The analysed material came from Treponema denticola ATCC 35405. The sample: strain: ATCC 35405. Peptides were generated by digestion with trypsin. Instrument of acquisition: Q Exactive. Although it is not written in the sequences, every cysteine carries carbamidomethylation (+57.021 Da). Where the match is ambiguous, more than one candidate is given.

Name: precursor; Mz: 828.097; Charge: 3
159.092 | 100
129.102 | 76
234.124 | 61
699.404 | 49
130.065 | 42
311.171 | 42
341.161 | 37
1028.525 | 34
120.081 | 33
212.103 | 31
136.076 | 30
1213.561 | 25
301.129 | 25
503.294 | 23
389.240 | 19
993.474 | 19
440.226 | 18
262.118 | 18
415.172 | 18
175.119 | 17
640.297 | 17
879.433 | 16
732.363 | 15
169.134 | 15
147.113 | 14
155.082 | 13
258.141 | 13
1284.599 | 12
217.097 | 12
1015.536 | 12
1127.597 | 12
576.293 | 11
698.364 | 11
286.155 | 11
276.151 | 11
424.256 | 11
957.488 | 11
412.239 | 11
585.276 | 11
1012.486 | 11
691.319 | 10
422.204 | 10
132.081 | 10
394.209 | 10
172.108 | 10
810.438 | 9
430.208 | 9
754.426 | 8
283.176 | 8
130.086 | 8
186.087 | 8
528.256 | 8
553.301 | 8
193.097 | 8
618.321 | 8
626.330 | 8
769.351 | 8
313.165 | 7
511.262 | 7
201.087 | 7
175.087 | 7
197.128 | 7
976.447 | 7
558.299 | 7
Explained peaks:
y1 147.113
y3 389.240
y6 699.404
y8 957.488
y9 1028.525
y10 1127.597
y18+++ 698.364
b2 262.118
b4 576.293
b5 691.319
b8 1015.536
y1-H2O 129.102
y1-NH3 130.086
y7-H2O 810.438
a2 234.124
internal PNV 311.171
internal PGW 341.161
internal PNVI 424.256
internal KWD 430.208
internal VPGW 440.226
internal PNVIE 553.301
internal KWDK 558.299
Imm-F 120.081
Imm-W 159.092
First choice: NFKWDKPVPGWVAEEPNVIEK
ID confidence: 0.99
Competing matches: nothing close
PTMs: none | Calculated mass: 2481.2692 Da | Intensity explained: 53% | Cleavages seen: 11 of 20 | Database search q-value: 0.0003 | From protein: Lipoprotein (TDE_0731, Q73PR5) | Residues: 45-65 | Precursor neutral mass: 2481.269 Da | Order not shown by the fragments: N1-F2, K6-V8, P9-W11, P16-V18, I19-E20